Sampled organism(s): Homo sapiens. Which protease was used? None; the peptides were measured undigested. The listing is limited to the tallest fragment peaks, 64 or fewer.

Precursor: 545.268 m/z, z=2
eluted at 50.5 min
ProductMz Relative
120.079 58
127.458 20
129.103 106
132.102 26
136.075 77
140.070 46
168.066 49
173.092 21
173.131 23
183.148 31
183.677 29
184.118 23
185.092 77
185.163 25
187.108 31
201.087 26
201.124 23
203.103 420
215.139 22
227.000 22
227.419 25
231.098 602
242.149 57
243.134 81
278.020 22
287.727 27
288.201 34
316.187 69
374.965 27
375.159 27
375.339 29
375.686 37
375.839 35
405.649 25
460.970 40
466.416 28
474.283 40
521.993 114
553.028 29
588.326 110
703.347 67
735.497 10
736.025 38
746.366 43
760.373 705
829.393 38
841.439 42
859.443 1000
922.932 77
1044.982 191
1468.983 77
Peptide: TEVGDNWRL
How sure: 0.99
Elemental formula: C47H72N14O16; Monoisotopic mass: 1088.5251 Da; Intensity explained: 62%; Bonds covered: 7 of 8; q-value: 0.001; Protein: Protein Hook homolog 3 (HOOK3, Q86VS8); Residues the ladder does not order: T1-E2
Ions assigned: 132.10 -> y1; 288.20 -> y2; 474.28 -> y3; 588.33 -> y4; 703.35 -> y5; 760.37 -> y6; 859.44 -> y7; 231.10 -> b2; 841.44 -> y7-18; 203.10 -> a2